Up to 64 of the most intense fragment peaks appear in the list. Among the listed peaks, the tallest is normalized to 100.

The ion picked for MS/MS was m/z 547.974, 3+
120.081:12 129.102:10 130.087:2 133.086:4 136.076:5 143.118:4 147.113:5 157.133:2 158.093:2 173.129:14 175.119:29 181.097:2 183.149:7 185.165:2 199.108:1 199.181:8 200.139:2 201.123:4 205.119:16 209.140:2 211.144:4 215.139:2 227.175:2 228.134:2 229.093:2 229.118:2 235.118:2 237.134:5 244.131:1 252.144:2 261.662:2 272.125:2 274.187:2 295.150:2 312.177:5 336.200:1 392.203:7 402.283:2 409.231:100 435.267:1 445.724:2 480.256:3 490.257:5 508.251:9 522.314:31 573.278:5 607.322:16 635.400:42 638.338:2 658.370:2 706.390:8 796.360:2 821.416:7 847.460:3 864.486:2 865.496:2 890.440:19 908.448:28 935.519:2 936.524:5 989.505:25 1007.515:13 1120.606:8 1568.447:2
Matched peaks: 175.119 (y1), 312.177 (y2), 409.231 (y3), 205.119 (y3^2), 522.314 (y4), 261.662 (y4^2), 635.400 (y5), 936.524 (y8), 272.125 (b3), 508.251 (b5), 607.322 (b6), 706.390 (b7), 821.416 (b8), 908.448 (b9), 1007.515 (b10), 1120.606 (b11), 158.093 (y1-17), 295.150 (y2-17), 392.203 (y3-17), 890.440 (b9-18), 445.724 (b9-18^2), 989.505 (b10-18), 244.131 (a3), 480.256 (a5), 183.149 (LP-28 internal), 199.181 (LL-28 internal), 209.140 (VH-28 internal), 211.144 (LP internal), 227.175 (LL internal), 235.118 (PH internal), 237.134 (VH internal), 336.200 (VVH internal)
Peptide matches: {"N(deam)GVVHVVDSVLLPHR": "very high"}
Modifications: deamidation on N1; Monoisotopic mass: 1640.8998 Da; Intensity explained: 79%; Backbone bonds with an ion: 11 of 14; Residues whose order the peaks leave open: N1-V3, V4-H5

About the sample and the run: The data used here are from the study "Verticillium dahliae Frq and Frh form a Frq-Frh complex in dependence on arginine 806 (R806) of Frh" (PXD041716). Species: Verticillium dahliae JR2. Recorded for this sample: strain: JR2; material: mycelium; medium: simulated xylem medium; time: 2 days; extract: GFP pull-down eluate. The digesting enzyme was trypsin. The instrument was Q Exactive HF. Processing: isotope clusters collapsed and converted to charge 1; other peaks left as measured.